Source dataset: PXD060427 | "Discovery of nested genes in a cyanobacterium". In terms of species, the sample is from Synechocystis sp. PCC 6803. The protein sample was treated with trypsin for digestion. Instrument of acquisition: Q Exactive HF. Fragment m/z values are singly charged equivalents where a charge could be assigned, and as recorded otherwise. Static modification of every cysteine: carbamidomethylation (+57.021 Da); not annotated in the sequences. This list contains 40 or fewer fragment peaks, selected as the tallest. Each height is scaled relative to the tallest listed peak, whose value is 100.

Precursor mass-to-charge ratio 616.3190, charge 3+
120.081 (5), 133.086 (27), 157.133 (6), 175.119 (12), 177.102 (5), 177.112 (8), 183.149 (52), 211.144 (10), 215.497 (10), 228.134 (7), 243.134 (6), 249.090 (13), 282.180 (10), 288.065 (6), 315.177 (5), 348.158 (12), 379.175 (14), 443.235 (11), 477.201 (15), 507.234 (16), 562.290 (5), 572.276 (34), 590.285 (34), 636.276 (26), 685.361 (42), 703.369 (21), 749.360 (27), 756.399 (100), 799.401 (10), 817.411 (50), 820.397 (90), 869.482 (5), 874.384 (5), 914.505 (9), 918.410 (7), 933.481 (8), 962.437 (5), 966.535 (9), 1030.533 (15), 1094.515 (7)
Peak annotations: 175.119 = y1 | 379.175 = y3 | 507.234 = y4 | 636.276 = y5 | 749.360 = y6 | 820.397 = y7 | 933.481 = y8 | 1030.533 = y9 | 249.090 = b2 | 348.158 = b3 | 477.201 = b4 | 590.285 = b5 | 703.369 = b6 | 817.411 = b7 | 315.177 = y3-64 | 443.235 = y4-64 | 756.399 = y7-64 | 869.482 = y8-64 | 966.535 = y9-64 | 572.276 = b5-18 | 685.361 = b6-18 | 799.401 = b7-18 | 562.290 = a5 | 183.149 = int. PI-28 | 211.144 = int. PI | 228.134 = int. IN | 243.134 = int. EL | 282.180 = int. PIA
Best hit: M(ox)TVELINPIAIEQGM(ox)R 0.99
Modifications: oxidation on M1 and oxidation on M15; Chemical formula: C78H135N21O26S2; Calculated mass: 1845.9329 Da; Mass error: +1.3 ppm; Explained intensity: 87%; Bonds covered: 13 of 15; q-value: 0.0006; From protein: Elongation factor Tu (tuf, P74227); Residues the ladder does not order: M1-T2, G14-M15